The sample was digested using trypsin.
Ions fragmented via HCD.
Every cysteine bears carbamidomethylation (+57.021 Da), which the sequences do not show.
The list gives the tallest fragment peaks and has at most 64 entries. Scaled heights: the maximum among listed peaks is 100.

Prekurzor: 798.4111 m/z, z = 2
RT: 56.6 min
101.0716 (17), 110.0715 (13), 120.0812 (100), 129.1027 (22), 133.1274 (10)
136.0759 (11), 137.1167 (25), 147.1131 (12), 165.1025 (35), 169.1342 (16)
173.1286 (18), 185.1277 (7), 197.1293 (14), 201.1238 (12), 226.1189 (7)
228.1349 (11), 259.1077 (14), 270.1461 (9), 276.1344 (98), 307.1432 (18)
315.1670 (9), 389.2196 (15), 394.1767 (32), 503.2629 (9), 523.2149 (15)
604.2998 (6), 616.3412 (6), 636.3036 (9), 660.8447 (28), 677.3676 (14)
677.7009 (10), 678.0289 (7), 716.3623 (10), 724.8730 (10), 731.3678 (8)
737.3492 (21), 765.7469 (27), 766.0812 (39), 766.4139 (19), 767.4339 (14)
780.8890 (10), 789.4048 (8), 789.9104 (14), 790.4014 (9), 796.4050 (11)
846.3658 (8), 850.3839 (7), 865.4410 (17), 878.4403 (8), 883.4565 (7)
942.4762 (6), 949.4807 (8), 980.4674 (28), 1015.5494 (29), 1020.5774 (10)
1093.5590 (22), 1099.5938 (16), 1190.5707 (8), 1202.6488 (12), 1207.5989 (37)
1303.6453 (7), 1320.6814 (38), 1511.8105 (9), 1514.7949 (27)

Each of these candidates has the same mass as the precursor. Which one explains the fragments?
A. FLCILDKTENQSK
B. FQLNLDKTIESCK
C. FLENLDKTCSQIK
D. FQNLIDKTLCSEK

B

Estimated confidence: 99%
Ion assignments:
* 147.1131 = y1
* 307.1432 = y2
* 394.1767 = y3
* 523.2149 = y4
* 636.3036 = y5
* 737.3492 = y6
* 865.4410 = y7
* 980.4674 = y8
* 1093.5590 = y9
* 1207.5989 = y10
* 604.2998 = y10++
* 1320.6814 = y11
* 660.8447 = y11++
* 724.8730 = y12++
* 276.1344 = b2
* 389.2196 = b3
* 503.2629 = b4
* 616.3412 = b5
* 731.3678 = b6
* 1202.6488 = b10
* 129.1027 = y1-H2O
* 1190.5707 = y10-NH3
* 1303.6453 = y11-NH3
* 259.1077 = b2-NH3
* 716.3623 = b12-H2O++
* 789.4048 = prec-H2O++
* 789.9104 = prec-NH3++
* 228.1349 = LN internal
* 101.0716 = Q immonium
* 120.0812 = F immonium